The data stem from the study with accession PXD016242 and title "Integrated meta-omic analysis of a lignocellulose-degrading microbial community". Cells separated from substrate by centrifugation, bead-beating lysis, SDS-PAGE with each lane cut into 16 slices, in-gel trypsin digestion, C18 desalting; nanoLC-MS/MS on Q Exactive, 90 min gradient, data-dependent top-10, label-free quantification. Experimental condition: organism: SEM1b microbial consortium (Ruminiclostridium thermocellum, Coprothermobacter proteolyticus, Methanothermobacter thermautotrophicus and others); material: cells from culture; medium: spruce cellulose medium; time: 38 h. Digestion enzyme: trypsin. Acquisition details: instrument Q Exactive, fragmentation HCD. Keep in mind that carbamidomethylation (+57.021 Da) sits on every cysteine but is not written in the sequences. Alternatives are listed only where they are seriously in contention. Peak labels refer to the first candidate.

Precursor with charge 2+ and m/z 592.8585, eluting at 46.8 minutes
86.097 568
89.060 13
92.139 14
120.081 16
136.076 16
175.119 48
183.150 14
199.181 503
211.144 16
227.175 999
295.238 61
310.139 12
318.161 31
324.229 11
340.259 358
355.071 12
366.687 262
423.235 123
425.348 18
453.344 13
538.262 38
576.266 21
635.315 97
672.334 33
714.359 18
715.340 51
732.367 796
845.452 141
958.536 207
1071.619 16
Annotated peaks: 175.119 (y1), 423.235 (y3), 538.262 (y4), 635.315 (y5), 318.161 (y5 2+), 732.367 (y6), 366.687 (y6 2+), 845.452 (y7), 958.536 (y8), 1071.619 (y9), 227.175 (b2), 340.259 (b3), 453.344 (b4), 714.359 (y6-H2O), 715.340 (y6-NH3), 199.181 (a2), 425.348 (a4), 183.150 (int(LP-CO)), 211.144 (int(LP)), 310.139 (int(PPD)), 324.229 (int(LLP)), 86.097 (imm(L/I)), 120.081 (imm(F))
Likeliest peptide: ILLLPPDFTR (prob. 0.99)
PTMs: none
Monoisotopic mass: 1183.6965 Da
Precursor error: +5.0 ppm
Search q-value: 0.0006
Species: Thermoclostridium stercorarium